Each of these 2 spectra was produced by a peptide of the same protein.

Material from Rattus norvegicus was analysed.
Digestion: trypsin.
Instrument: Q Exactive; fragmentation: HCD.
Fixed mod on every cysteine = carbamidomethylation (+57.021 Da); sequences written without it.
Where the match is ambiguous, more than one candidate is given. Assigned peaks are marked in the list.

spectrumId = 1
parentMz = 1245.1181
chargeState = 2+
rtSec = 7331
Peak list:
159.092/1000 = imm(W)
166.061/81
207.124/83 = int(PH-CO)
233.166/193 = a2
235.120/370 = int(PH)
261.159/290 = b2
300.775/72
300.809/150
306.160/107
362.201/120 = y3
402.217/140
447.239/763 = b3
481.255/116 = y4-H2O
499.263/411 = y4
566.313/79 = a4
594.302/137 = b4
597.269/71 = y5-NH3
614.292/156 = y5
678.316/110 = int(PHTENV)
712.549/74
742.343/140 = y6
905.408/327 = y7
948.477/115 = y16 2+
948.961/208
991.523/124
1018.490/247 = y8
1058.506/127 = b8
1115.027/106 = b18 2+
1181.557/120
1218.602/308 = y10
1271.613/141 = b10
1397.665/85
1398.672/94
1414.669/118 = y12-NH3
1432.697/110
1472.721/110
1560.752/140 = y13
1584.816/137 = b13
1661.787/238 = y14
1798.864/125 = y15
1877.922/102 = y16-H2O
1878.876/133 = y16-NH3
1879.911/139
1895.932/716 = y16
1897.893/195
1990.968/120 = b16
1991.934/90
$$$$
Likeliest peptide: FLWFPHTENVSIIYQDHTNK
Est. probability: 99%
Also possible: none close

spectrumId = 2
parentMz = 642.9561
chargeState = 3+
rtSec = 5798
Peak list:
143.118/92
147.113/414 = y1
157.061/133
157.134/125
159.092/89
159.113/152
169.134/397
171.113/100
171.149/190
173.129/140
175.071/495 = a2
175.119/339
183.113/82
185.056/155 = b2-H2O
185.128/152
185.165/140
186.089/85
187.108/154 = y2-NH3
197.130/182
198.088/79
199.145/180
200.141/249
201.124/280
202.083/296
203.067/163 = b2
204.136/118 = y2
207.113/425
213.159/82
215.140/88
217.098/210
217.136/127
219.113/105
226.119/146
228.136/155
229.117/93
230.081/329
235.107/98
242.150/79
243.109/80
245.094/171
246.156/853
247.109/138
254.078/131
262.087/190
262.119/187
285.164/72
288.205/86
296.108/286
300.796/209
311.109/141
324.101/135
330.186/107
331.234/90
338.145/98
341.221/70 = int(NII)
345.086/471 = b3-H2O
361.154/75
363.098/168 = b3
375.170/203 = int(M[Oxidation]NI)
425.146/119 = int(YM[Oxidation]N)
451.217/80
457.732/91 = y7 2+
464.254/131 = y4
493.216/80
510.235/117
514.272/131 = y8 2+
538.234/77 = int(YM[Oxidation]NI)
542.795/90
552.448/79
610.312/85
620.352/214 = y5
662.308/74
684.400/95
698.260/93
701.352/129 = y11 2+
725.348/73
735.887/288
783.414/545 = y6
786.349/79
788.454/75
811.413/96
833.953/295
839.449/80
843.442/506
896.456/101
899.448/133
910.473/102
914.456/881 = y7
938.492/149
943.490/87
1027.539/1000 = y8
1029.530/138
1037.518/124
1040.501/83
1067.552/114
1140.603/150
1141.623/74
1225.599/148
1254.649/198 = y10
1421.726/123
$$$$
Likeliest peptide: DSCYM[Oxidation]NIIMYRPYGK
Est. probability: 99%
Also possible: none close

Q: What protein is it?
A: L-gulonolactone oxidase (Gulo, P10867).

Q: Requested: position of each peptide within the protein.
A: FLWFPHTENVSIIYQDHTNK (218-237), DSCYMNIIMYRPYGK (358-372).

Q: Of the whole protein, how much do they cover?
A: 8% of the protein: 35 of 440 residues.